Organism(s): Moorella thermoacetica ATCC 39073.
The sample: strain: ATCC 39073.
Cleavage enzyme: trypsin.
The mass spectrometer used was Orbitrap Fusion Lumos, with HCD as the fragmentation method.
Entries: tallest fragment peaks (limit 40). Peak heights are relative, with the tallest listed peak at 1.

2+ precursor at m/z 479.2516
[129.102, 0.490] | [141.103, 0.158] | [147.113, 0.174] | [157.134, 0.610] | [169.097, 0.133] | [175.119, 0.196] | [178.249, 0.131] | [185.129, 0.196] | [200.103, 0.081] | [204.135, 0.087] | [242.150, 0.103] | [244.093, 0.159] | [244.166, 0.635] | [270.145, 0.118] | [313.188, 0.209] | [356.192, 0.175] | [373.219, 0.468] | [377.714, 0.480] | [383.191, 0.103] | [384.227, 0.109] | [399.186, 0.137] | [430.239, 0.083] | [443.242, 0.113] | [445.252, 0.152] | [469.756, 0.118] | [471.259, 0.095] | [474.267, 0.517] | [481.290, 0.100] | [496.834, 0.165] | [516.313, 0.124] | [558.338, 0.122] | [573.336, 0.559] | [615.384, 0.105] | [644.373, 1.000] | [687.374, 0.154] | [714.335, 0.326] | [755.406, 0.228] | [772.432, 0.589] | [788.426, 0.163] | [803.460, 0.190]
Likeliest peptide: DQLNKDPK [0.30]; something else [0.70]
Measured neutral mass: 956.489 Da
Annotation:
ion	m/z
y1 +K	147.113
y2 +P	244.166
b2 +DQ	244.093
b6	714.335
y1-H2O	129.102